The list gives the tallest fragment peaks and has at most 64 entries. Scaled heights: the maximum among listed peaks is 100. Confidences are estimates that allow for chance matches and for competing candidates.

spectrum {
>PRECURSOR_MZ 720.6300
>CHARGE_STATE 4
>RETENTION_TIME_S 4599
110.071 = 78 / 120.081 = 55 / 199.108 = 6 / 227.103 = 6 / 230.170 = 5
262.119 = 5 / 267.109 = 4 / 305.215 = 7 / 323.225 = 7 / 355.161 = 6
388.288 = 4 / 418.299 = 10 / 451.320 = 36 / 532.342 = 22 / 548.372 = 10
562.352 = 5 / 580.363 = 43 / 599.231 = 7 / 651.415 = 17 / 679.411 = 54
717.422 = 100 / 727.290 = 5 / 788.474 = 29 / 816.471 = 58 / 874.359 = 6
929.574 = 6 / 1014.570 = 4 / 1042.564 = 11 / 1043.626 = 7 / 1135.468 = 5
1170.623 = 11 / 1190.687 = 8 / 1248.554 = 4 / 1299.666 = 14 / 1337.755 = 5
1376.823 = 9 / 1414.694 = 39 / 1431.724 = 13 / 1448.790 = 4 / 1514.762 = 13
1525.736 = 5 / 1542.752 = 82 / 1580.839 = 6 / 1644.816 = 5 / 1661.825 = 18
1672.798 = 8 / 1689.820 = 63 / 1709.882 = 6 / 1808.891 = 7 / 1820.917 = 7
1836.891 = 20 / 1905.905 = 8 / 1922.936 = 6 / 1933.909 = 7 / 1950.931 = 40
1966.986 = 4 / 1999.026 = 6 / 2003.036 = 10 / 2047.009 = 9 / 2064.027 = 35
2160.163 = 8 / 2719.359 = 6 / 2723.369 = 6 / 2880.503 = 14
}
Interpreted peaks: 451.320 = y1+ | 580.363 = y2+ | 717.422 = y3+ | 929.574 = y5+ | 1043.626 = y6+ | 1190.687 = y7+ | 1337.755 = y8+ | 1580.839 = y10+ | 1709.882 = y11+ | 1966.986 = y13+ | 418.299 = b1+ | 532.342 = b2+ | 679.411 = b3+ | 816.471 = b4+ | 1042.564 = b6+ | 1170.623 = b7+ | 1299.666 = b8+ | 1414.694 = b9+ | 1542.752 = b10+ | 1689.820 = b11+ | 1836.891 = b12+ | 1950.931 = b13+ | 2064.027 = b14+ | 562.352 = y2-H2O+ | 1448.790 = y9-NH3+ | 1820.917 = y12-NH3+ | 1525.736 = b10-NH3+ | 1672.798 = b11-NH3+ | 1933.909 = b13-NH3+ | 651.415 = a3+ | 788.474 = a4+ | 1014.570 = a6+ | 1514.762 = a10+ | 1661.825 = a11+ | 1808.891 = a12+ | 1922.936 = a13+ | 199.108 = internal PE-CO | 227.103 = internal PE | 262.119 = internal NF | 267.109 = internal HE | 355.161 = internal PEQ | 599.231 = internal PEQED | 727.290 = internal PEQEDQ | 110.071 = immonium H | 120.081 = immonium F | 305.215 = whole tag
Best hit: [TMTpro]-LNFHPEQEDQFFNLVHEK[TMTpro] (0.99)
Mods: a TMTpro tag on the N-terminus and a TMTpro tag on K18
Calculated mass: 2878.4899 Da
Precursor error: +0.3 ppm
Share of listed intensity explained: 88%
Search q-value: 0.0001
From protein: FAST kinase domain-containing protein 4 (Tbrg4, Q5M9G9)
Location: 377-394
Order not shown by the fragments: none

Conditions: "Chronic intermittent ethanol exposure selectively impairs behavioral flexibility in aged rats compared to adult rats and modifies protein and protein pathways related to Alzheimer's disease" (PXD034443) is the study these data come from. The sample originates from Rattus norvegicus. The sample: material: hippocampus; time: aged (70 weeks old at start); tmt mix: ethanol gavage and water gavage rats; fraction: 3. Peptides were generated by digestion with trypsin. Instrument = Q Exactive HF.